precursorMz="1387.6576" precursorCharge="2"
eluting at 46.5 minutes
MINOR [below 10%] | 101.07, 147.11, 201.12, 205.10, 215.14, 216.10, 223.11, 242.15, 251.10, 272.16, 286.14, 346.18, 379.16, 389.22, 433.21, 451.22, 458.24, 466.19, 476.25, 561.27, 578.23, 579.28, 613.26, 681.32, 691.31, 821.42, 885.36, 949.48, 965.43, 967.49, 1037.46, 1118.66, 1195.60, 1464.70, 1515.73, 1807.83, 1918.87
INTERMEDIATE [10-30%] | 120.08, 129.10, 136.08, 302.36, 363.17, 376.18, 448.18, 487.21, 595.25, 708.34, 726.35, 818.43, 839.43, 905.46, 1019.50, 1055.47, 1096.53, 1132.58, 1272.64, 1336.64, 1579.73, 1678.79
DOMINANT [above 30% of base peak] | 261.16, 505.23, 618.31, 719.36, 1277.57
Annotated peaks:
y1 +K: 147.11
y2 +N: 261.16
y3 +D: 376.18
y4 +E: 505.23
y5 +I: 618.31
y6 +T: 719.36
y7 +V: 818.43
y8 +S: 905.46
y9 +N: 1019.50
y10 +I: 1132.58
y12 +GM[+15.9949]: 1336.64
y13 +Q: 1464.70
y14 +D: 1579.73
y15 +V: 1678.79
y16 +E: 1807.83
b2 +IS: 201.12
b4 +YS: 451.22
b5 +Q: 579.28
b6 +F: 726.35
b7 +L: 839.43
b8 +Q: 967.49
b9 +E: 1096.53
b10 +V: 1195.60
y1-H2O: 129.10
y4-H2O: 487.21
y12-CH4SO: 1272.64
y14-CH4SO: 1515.73
y17-NH3: 1918.87
b3-H2O: 346.18
b4-H2O: 433.21
b5-H2O: 561.27
b6-H2O: 708.34
b7-H2O: 821.42
b8-H2O: 949.48
internal TI: 215.14
internal SQ: 216.10
internal SY-CO: 223.11
internal LQ: 242.15
internal SY: 251.10
internal SQF: 363.17
internal YSQ: 379.16
internal QFL: 389.22
internal SYSQ: 466.19
internal SQFL: 476.25
Q immonium: 101.07
F immonium: 120.08
Y immonium: 136.08
Assignment: ISYSQFLQEVDQGM[+15.9949]INSVTIEDNK - firm
PTMs: oxidation on M14
Chemical formula: C119H188N30O44S
Calculated mass: 2773.3116 Da
Precursor error: -4.0 ppm
Cleavages seen: 20 of 23
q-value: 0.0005
Protein: ATP-dependent zinc metalloprotease FtsH (ftsH, A0AAN5T7W4)
Organism: Legionella pneumophila
Neutral mass: 2773.301 Da

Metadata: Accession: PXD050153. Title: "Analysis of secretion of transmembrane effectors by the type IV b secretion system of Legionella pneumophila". This one is from Legionella pneumophila. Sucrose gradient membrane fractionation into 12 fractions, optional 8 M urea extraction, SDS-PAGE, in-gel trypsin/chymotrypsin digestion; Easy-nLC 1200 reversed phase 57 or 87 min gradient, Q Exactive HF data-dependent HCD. Proteolysis: trypsin. Precursors were fragmented using HCD.